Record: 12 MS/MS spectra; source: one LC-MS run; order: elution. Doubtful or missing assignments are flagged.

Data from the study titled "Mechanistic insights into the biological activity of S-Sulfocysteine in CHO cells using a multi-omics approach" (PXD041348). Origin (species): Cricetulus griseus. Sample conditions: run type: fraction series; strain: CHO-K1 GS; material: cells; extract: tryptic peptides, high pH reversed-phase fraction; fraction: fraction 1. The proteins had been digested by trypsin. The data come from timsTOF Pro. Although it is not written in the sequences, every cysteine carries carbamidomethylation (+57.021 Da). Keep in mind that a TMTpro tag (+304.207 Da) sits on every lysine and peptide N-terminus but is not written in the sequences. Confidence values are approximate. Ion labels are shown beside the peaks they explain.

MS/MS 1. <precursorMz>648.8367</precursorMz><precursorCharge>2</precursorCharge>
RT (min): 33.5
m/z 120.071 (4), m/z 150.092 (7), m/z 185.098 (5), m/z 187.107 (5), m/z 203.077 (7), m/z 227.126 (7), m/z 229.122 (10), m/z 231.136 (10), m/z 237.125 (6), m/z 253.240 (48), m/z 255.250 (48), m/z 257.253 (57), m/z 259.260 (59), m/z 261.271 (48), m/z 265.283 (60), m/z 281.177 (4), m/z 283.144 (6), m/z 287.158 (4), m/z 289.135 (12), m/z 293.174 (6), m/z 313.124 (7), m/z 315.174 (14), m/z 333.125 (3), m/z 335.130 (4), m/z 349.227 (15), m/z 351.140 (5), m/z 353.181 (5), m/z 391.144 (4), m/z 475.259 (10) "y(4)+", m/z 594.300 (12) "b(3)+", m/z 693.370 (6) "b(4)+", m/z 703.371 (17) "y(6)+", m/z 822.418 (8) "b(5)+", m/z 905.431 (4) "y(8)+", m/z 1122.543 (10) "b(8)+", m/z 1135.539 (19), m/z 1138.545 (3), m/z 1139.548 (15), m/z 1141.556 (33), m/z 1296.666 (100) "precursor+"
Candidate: SSDVEQTAR, 90%
Modifications: only the fixed ones

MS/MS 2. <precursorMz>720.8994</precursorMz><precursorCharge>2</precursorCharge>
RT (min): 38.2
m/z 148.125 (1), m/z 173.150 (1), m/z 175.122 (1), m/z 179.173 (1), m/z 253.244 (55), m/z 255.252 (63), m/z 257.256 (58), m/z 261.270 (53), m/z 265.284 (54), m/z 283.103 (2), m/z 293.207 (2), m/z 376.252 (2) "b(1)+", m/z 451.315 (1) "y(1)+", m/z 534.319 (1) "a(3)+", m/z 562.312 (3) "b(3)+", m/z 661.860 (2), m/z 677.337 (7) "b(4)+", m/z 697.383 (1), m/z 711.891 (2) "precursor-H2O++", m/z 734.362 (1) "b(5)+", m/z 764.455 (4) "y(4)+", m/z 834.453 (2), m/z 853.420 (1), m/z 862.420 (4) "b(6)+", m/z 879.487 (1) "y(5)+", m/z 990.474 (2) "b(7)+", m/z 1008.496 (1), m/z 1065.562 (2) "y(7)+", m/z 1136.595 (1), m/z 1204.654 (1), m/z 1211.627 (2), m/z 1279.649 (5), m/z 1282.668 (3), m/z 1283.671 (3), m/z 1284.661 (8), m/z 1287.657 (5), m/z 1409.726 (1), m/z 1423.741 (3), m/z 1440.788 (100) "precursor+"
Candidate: AGEDGQQK, 90%
Modifications: only the fixed ones

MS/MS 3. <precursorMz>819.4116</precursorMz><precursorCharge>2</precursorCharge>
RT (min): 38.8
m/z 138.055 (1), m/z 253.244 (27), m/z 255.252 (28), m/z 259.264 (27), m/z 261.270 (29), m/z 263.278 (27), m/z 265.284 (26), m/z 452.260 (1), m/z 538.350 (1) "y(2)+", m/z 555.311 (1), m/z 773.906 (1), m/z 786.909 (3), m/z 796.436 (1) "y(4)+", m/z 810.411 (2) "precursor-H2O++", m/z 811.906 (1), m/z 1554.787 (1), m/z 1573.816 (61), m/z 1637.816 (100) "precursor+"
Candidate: M(+15.99)SSSEEESK, 90%
Modifications: oxidation on M1

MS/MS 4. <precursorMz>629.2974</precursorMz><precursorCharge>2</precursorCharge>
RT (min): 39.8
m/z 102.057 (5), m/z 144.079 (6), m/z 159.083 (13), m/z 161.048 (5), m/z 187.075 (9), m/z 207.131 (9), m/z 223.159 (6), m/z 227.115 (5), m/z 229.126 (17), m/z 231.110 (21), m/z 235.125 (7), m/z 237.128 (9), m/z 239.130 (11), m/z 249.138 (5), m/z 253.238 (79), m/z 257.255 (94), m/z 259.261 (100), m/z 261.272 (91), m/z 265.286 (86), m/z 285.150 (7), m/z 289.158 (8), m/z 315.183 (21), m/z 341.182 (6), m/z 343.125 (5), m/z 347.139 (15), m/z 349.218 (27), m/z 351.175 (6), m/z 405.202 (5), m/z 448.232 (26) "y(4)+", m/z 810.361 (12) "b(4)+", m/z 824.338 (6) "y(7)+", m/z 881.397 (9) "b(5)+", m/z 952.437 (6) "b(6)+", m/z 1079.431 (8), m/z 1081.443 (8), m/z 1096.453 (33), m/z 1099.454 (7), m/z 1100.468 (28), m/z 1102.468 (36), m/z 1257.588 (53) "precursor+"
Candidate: ECTDAAMR, 90%
Modifications: only the fixed ones

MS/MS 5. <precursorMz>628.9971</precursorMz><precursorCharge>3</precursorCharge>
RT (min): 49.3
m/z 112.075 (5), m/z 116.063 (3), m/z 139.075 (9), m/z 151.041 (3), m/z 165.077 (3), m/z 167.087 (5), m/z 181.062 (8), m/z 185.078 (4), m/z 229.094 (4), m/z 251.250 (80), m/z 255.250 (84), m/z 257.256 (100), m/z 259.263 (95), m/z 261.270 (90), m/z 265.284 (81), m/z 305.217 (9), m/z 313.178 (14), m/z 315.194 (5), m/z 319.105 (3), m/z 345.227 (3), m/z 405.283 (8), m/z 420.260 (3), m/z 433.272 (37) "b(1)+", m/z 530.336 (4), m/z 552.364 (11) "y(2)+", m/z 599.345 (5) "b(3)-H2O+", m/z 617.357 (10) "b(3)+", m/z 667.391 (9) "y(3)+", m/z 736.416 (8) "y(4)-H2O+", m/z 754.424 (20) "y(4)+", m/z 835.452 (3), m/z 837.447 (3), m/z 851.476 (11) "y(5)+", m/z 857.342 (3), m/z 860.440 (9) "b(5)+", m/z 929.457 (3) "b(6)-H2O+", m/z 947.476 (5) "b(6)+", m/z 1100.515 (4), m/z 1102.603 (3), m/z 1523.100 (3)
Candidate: QPSQDSSPSDTK, 99%
Modifications: only the fixed ones

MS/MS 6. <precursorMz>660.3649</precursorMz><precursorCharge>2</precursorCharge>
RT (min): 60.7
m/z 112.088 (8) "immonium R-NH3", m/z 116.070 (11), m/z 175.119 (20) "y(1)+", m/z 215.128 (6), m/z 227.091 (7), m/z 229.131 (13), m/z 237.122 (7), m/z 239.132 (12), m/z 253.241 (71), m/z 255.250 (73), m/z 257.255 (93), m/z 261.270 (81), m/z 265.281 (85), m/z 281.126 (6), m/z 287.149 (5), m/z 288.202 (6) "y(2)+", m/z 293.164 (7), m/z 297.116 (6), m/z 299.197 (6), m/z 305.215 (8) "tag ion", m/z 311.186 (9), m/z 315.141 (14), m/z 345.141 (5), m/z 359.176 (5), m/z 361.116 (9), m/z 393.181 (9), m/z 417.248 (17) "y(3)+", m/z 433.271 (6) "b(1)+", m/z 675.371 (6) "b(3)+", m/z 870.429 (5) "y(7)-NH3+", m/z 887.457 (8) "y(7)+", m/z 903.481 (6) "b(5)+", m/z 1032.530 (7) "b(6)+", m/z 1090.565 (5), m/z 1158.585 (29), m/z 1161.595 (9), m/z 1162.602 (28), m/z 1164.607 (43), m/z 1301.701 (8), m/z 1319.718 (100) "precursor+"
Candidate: QNQIDEIR, 90%
Modifications: only the fixed ones

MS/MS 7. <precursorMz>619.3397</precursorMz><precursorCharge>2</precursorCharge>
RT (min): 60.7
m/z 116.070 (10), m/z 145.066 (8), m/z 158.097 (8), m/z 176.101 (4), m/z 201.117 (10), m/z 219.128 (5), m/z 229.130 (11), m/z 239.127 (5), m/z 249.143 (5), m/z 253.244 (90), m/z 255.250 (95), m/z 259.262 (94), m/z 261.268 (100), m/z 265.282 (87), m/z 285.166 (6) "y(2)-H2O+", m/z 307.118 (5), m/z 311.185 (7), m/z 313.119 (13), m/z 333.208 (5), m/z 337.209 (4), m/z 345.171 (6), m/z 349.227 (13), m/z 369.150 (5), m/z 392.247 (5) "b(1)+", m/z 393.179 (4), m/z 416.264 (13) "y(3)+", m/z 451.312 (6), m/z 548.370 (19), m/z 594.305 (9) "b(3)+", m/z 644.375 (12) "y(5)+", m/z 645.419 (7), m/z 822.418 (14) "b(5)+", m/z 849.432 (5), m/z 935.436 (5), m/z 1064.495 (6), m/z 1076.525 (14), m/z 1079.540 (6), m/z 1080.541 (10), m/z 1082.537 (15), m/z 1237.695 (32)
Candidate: SSDIDLQR, 90%
Modifications: only the fixed ones

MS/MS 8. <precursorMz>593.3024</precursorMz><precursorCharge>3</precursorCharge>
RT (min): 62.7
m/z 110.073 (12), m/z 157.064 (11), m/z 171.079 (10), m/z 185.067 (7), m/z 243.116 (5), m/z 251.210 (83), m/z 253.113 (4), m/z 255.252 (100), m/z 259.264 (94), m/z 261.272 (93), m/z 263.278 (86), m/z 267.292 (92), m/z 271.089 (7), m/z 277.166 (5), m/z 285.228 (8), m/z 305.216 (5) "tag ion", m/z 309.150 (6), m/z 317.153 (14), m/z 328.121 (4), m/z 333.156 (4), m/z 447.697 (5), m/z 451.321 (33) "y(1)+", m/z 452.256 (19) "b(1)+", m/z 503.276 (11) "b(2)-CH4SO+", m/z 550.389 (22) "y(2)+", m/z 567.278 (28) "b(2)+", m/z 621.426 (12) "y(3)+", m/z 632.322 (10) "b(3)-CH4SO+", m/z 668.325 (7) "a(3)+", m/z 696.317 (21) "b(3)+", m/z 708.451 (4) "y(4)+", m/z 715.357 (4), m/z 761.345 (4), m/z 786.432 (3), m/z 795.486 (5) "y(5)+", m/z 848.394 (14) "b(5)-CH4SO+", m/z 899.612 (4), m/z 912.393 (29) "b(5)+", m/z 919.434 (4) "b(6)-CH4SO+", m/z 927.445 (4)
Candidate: M(+15.99)DETDASSAVK, 90%
Modifications: oxidation on M1

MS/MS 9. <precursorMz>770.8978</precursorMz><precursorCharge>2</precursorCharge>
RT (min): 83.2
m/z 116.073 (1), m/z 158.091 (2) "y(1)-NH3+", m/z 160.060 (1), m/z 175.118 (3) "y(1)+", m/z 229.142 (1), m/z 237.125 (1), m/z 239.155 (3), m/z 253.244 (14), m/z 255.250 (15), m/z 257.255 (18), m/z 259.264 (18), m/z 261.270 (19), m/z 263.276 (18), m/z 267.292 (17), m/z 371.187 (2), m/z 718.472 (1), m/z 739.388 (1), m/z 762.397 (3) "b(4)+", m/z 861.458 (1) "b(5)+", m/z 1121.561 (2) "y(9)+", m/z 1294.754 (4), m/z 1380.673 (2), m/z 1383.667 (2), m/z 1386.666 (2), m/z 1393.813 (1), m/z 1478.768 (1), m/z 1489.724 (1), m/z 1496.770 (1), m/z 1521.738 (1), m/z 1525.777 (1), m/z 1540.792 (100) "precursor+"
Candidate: DVENVQTEFR, 90%
Modifications: only the fixed ones

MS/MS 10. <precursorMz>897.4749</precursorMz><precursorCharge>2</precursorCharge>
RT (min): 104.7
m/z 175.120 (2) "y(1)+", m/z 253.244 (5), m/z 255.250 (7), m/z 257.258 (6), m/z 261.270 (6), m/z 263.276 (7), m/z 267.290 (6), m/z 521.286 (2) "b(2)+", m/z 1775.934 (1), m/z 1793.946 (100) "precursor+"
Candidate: TDPTTLTDDEIIR, 60%

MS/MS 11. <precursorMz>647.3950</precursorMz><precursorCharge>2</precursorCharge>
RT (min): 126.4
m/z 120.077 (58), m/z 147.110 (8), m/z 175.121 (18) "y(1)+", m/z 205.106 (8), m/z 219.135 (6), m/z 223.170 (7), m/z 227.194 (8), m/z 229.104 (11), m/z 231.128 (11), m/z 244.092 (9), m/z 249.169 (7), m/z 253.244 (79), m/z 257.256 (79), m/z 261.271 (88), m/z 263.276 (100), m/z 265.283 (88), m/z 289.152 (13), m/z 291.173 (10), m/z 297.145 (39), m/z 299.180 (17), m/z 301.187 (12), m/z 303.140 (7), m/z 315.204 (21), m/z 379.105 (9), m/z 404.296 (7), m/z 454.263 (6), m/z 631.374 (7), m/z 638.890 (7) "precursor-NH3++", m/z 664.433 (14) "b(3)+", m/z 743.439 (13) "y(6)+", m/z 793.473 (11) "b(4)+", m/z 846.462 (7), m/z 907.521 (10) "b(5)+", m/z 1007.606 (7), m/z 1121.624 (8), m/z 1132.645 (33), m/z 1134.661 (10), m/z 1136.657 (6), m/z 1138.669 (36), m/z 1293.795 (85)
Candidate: VFLENVIR, 90%
Modifications: only the fixed ones

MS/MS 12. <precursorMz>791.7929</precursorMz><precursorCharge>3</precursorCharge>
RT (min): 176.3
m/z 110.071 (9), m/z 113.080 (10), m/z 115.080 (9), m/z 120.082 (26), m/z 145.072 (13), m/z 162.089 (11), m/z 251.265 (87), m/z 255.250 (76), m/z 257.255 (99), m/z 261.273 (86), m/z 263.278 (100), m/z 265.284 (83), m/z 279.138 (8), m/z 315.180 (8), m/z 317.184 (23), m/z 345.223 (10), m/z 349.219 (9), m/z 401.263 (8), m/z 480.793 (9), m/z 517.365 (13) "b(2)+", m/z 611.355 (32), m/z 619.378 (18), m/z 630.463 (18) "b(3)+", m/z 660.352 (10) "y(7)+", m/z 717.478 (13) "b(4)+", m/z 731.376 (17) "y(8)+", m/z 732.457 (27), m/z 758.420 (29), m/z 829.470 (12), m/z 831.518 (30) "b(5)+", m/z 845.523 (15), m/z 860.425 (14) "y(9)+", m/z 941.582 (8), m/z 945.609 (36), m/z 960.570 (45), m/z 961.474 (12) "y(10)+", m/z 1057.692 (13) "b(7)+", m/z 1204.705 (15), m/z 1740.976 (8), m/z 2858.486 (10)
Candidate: VLISNLLELLTEAGVSGQGR, 90%
Modifications: only the fixed ones